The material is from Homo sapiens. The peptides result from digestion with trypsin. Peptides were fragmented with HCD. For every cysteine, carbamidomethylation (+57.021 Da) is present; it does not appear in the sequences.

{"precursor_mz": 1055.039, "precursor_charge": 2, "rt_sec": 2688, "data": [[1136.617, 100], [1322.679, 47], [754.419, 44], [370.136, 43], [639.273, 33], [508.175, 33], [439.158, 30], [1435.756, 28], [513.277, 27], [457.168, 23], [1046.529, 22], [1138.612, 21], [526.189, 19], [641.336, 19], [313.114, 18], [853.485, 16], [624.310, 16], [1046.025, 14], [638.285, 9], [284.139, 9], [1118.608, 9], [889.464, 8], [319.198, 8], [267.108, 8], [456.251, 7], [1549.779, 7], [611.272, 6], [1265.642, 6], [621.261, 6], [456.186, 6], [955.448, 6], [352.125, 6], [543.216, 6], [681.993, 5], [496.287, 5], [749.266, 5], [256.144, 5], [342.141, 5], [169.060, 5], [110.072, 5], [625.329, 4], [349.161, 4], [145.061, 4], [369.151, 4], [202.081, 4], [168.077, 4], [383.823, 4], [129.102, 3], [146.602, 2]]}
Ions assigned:
mz,ion
319.20,y3
456.25,y4
513.28,y5
641.34,y6
754.42,y7
853.49,y8
1136.62,y10
1265.64,y11
1322.68,y12
1435.76,y13
129.10,y1-H2O
624.31,y6-NH3
1118.61,y10-H2O
168.08,b2-H2O
169.06,b2-NH3
313.11,b4-NH3
369.15,b5-H2O
370.14,b5-NH3
456.19,b6-H2O
457.17,b6-NH3
543.22,b7-H2O
955.45,b11-H2O
1046.03,parent-H2O^2+
1046.53,parent-NH3^2+
145.06,int GS
202.08,int GSG
256.14,int PW-CO
284.14,int PW
496.29,int PWVL
110.07,immonium H
Sequences that fit: {"QGSGGSSILGEPWVLQGHATK": 0.99}
Modified residues: none | Elemental formula: C92H145N27O30 | Theoretical neutral mass: 2108.0651 Da | Share of listed intensity explained: 70% | Source protein: RUN and FYVE domain-containing protein 4 (RUFY4, Q6ZNE9) | Protein positions: 363-383